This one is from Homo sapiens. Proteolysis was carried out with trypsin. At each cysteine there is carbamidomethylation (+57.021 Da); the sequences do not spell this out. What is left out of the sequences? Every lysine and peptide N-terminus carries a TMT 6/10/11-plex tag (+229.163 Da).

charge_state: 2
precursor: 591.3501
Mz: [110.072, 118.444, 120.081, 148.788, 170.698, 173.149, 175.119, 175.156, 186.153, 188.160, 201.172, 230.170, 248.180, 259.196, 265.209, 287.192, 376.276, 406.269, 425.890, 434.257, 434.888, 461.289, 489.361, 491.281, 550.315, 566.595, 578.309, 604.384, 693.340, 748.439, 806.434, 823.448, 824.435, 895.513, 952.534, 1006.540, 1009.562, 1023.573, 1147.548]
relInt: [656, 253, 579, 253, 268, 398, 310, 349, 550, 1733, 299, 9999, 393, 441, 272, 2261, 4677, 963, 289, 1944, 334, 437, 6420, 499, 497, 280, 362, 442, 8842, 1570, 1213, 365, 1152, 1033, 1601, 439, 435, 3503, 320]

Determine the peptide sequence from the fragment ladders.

The precursor ion (m/z 591.3501, charge 2+) has a neutral mass of 1180.686 Da.

y series, C-terminal end first, starting from the mass of water plus a proton (19.018):
y1 376.276: +357.258 = K(+229.16)
y2 489.361: +113.085 = L/I
y3 604.384: +115.023 = D
y5 748.439: +144.055 = tentatively G + S, order unknown
y6 895.513: +147.074 = F
Going from the last y ion to the whole peptide (MH+): 286.18 = G with the terminal +229.16

b ladder from the N-terminus, baseline proton = 1.007:
b1 287.192: +286.185 = G with the terminal +229.16
b2 434.257: +147.065 = F
b3 491.281: +57.024 = G
b4 578.309: +87.028 = S
b5 693.340: +115.031 = D
b6 806.434: +113.094 = L/I
(MH+ - H2O) less the final b ion: 357.25 = K(+229.16)

Match: GFGSDLK, calculated mass 1180.686 Da. These steps cannot tell L from I.

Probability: 99%
Fragment annotation:
cleaved tag: 230.170
b5: 693.340
y2: 489.361
y1: 376.276
b1: 287.192
b2: 434.257
y5: 748.439
b6: 806.434
y6: 895.513
a2: 406.269
F immonium: 120.081
b3: 491.281
a4: 550.315
y3: 604.384
a1: 259.196
b4: 578.309